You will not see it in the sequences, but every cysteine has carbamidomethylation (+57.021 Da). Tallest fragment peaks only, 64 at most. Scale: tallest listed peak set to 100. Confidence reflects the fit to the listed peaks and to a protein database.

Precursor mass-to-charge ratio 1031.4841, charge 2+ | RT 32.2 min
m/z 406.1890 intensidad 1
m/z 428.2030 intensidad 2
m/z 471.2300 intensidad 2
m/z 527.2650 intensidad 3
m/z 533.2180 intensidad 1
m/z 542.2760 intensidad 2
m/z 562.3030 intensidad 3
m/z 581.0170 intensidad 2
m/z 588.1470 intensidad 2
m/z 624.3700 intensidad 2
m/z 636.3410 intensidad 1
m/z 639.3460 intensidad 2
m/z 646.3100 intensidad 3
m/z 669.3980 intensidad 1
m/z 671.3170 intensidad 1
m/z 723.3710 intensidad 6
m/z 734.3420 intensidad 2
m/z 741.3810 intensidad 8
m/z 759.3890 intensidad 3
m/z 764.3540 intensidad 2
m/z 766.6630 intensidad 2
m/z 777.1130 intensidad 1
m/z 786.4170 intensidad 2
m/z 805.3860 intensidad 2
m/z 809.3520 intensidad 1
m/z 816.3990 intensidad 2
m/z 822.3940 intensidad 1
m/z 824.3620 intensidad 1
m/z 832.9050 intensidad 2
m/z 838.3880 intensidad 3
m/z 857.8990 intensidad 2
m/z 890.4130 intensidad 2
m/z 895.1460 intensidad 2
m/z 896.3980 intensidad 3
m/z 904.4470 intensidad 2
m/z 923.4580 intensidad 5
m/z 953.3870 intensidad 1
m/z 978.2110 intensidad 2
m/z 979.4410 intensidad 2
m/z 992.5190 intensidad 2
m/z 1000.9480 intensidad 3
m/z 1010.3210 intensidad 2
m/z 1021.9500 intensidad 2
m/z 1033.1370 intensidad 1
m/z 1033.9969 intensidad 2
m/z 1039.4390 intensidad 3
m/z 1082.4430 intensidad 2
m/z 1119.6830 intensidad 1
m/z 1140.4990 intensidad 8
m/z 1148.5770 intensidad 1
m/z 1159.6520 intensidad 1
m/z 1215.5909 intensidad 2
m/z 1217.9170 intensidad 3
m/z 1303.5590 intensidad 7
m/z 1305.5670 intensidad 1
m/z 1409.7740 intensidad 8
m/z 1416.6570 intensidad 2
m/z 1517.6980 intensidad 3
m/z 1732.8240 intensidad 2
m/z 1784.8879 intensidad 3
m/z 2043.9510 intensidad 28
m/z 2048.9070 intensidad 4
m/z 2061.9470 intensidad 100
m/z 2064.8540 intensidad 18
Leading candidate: SIASDATLYTDSN[Ammonia-loss]GLEFM[Oxidation]K
How sure: very low, 30%
Observed mass: 2060.954 Da
Identified fragments: {"y9": 1039.4390, "y10": 1140.4990, "y11": 1303.5590, "y12": 1416.6570, "y13": 1517.6980, "b7": 646.3100, "b8": 759.3890, "y18-NH3 2+": 979.4410, "b8-H2O": 741.3810, "b9-H2O": 904.4470, "b13-NH3": 1305.5670, "prec": 2061.9470}

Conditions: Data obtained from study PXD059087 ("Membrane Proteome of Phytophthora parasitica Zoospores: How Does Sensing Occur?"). The biological source of the sample is Phytophthora nicotianae. Conditions of this sample: material: zoospore flagella membrane fraction; time: zoospore stage; medium: V8 liquid medium, then 2% water agar for 7 days, zoospores released in water; extract: membrane-enriched (Mem-PER), SDS-PAGE gel band in-gel tryptic digest. Proteins were proteolysed with trypsin. Acquisition was done on timsTOF Pro.